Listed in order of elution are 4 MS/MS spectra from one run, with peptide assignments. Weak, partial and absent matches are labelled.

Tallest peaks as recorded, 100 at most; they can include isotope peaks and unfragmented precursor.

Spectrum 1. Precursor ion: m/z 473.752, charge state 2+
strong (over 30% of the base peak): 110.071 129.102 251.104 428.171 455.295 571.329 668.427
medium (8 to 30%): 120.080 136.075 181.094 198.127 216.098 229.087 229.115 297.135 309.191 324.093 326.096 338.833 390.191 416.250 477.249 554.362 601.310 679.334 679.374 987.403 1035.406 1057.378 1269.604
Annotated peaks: nothing assigned
Ranking: unidentified

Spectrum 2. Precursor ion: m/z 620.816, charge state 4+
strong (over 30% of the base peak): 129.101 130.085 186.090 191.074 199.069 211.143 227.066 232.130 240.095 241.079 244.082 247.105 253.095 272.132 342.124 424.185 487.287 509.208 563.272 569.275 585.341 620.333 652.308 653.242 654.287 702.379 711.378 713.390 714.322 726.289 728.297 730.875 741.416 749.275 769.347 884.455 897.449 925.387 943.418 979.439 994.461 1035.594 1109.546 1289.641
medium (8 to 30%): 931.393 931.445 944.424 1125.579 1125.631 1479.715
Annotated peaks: nothing assigned
Ranking: no peptide assigned

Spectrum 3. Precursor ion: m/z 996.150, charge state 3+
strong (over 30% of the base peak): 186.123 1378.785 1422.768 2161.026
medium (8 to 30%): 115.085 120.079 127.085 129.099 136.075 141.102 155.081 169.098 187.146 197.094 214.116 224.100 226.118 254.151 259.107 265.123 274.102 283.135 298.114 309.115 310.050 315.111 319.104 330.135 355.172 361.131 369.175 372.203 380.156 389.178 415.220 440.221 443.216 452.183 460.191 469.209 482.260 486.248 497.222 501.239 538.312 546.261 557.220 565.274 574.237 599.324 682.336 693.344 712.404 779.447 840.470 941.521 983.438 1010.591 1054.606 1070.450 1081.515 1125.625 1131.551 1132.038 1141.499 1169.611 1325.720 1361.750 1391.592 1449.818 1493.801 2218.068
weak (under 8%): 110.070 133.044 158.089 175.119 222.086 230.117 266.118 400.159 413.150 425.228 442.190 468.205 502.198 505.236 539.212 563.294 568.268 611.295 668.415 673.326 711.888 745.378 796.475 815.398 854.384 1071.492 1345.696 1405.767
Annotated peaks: nothing assigned
Ranking: no peptide assigned

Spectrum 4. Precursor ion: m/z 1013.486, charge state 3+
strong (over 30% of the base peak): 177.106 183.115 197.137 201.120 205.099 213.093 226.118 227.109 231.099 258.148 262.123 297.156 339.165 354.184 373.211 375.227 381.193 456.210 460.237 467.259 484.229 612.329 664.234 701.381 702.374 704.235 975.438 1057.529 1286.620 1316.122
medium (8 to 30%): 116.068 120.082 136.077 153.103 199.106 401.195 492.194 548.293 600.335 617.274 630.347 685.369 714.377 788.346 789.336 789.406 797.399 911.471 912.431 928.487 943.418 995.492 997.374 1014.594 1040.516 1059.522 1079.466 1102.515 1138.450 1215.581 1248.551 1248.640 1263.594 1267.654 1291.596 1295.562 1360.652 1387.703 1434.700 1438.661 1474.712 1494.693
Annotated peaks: nothing assigned
Ranking: none found

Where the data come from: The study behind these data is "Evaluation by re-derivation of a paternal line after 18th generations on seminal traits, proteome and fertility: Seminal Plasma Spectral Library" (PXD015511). The sample originates from Oryctolagus cuniculus. The proteins were cleaved with trypsin. The mass spectrometer was TripleTOF 5600.